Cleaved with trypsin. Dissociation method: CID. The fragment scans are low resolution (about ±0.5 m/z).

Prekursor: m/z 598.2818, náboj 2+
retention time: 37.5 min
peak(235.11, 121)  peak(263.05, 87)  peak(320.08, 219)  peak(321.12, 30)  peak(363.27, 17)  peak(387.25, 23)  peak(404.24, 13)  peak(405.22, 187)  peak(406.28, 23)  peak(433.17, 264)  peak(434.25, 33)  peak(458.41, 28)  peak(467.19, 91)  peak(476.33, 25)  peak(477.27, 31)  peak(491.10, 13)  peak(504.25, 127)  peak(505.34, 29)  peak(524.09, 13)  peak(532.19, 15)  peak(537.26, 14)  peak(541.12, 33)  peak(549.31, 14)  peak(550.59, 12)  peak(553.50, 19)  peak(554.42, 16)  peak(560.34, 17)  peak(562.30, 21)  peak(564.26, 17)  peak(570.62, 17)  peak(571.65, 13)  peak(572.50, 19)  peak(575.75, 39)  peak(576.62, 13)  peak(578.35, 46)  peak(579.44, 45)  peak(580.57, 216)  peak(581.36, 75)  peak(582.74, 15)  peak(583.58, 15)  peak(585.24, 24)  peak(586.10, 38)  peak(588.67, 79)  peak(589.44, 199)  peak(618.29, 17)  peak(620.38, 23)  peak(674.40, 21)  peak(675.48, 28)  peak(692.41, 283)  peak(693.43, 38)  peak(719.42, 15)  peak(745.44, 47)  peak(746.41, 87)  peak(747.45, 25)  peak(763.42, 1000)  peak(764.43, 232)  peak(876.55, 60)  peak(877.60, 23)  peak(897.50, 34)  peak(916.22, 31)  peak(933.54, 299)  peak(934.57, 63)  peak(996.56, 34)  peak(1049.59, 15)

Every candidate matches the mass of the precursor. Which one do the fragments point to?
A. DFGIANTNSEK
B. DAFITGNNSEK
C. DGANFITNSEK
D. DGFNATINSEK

Best fit: A

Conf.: confident
Identified fragments: 363.27 is y3, 477.27 is y4, 578.35 is y5, 692.41 is y6, 763.42 is y7, 876.55 is y8, 933.54 is y9, 467.19 is y9++, 263.05 is b2, 320.08 is b3, 433.17 is b4, 504.25 is b5, 719.42 is b7, 674.40 is y6-H2O, 745.44 is y7-H2O, 746.41 is y7-NH3, 235.11 is a2, 405.22 is a4, 476.33 is a5, 589.44 is precursor-H2O++, 434.25 is b4 M+1, 505.34 is b5 M+1, 693.43 is y6 M+1, 747.45 is y7-NH3 M+1, 764.43 is y7 M+1, 877.60 is y8 M+1, 934.57 is y9 M+1